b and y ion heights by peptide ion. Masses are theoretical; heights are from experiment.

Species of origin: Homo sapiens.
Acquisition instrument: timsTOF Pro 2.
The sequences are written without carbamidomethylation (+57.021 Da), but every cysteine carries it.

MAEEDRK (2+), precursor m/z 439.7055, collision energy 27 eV
303.214 0.18 [y2],
332.127 0.07 [b3],
418.241 0.40 [y3],
547.283 0.47 [y4],
676.326 1.00 [y5],
747.363 0.47 [y6]

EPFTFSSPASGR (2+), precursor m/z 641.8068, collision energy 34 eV
227.103 0.14 [b2],
319.172 0.19 [y3],
374.171 0.18 [b3],
390.210 0.06 [y4],
475.219 0.10 [b4],
487.262 0.39 [y5],
574.294 0.55 [y6],
622.287 0.11 [b5],
661.326 1.00 [y7],
709.319 0.10 [b6],
808.395 0.56 [y8],
909.442 0.19 [y9],
1056.511 0.06 [y10]

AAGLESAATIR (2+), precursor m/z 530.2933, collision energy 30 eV
200.103 0.29 [b3],
313.187 0.19 [b4],
389.251 0.10 [y3],
442.230 0.17 [b5],
460.288 0.34 [y4],
529.262 0.22 [b6],
531.325 0.44 [y5],
618.357 0.75 [y6],
747.400 1.00 [y7],
860.484 0.12 [y8],
917.505 0.28 [y9],
988.542 0.10 [y10]

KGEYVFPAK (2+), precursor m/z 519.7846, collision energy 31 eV
218.150 0.26 [y2],
315.166 0.16 [b3],
315.203 1.00 [y3],
462.271 0.88 [y4],
478.230 0.31 [b4],
561.340 0.28 [y5],
577.298 0.79 [b5],
724.366 0.83 [b6],
724.403 0.10 [y6],
821.419 0.20 [b7],
853.445 0.17 [y7],
892.456 0.26 [b8],
910.467 0.54 [y8]

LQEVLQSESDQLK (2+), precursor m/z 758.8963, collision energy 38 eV
242.150 1.00 [b2],
371.193 0.11 [b3],
388.255 0.11 [y3],
470.261 0.58 [b4],
711.404 0.39 [b6],
719.357 0.11 [y6],
806.389 0.11 [y7],
934.448 0.10 [y8],
1047.532 0.11 [y9]

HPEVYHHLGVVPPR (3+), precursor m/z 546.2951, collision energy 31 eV
364.162 0.44 [b3],
369.224 0.41 [y3],
369.237 0.19 [y7^2],
382.180 0.48 [b6^2],
437.767 0.21 [y8^2],
450.709 0.51 [b7^2],
463.230 0.17 [b4],
468.293 0.21 [y4],
506.296 0.45 [y9^2],
535.762 0.50 [b9^2],
567.361 0.64 [y5],
624.383 1.00 [y6],
626.293 0.36 [b5],
637.362 0.44 [y11^2],
701.883 0.47 [y12^2],
737.467 0.86 [y7],
750.410 0.30 [y13^2],
763.352 0.46 [b6],
874.526 0.22 [y8],
1011.585 0.19 [y9],
1174.648 0.08 [y10]

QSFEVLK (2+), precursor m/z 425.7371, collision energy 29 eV
260.197 0.81 [y2],
359.265 0.93 [y3],
363.166 0.32 [b3],
488.308 1.00 [y4],
492.209 0.57 [b4],
635.376 0.71 [y5],
722.408 0.31 [y6]

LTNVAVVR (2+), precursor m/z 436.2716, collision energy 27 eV
274.187 0.05 [y2],
329.182 0.16 [b3],
373.256 0.26 [y3],
444.293 1.00 [y4],
499.287 0.13 [b5],
543.361 0.74 [y5],
598.356 0.06 [b6],
657.404 0.91 [y6],
758.452 0.60 [y7]

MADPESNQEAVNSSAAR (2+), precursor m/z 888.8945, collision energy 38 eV
318.112 0.13 [b3],
404.225 0.33 [y4],
491.257 0.28 [y5],
544.207 0.44 [b5],
605.300 1.00 [y6],
631.239 0.48 [b6],
704.369 0.13 [y7],
745.282 0.31 [b7],
775.406 0.31 [y8],
873.341 0.52 [b8],
904.448 0.28 [y9],
1002.383 0.31 [b9],
1032.507 0.26 [y10],
1146.550 0.11 [y11],
1172.489 0.30 [b11],
1362.624 0.11 [y13]

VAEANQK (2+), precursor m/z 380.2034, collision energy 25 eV
275.171 0.57 [y2],
389.214 0.22 [y3],
460.251 1.00 [y4],
589.294 0.54 [y5],
660.331 0.89 [y6]

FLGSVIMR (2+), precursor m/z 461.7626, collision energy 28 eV
261.160 0.11 [b2],
306.159 0.06 [y2],
318.181 0.06 [b3],
419.243 0.14 [y3],
518.312 0.14 [y4],
605.344 0.16 [y5],
662.365 1.00 [y6],
775.449 0.37 [y7]

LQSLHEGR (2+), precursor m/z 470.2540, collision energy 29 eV
329.182 0.16 [b3],
442.266 0.28 [b4],
498.242 0.15 [y4],
611.326 0.40 [y5],
698.358 1.00 [y6],
826.417 0.20 [y7]

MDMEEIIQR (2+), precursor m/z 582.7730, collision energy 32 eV
247.075 0.34 [b2],
303.178 0.24 [y2],
378.115 0.06 [b3],
416.262 0.47 [y3],
507.158 0.14 [b4],
529.346 0.70 [y4],
636.200 0.07 [b5],
658.388 0.87 [y5],
749.284 0.22 [b6],
787.431 1.00 [y6],
918.471 0.42 [y7],
1033.498 0.39 [y8]

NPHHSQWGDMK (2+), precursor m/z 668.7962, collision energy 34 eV
450.202 0.67 [y4],
486.221 0.53 [b4],
573.253 1.00 [b5],
851.372 0.49 [y7],
988.431 0.90 [y8]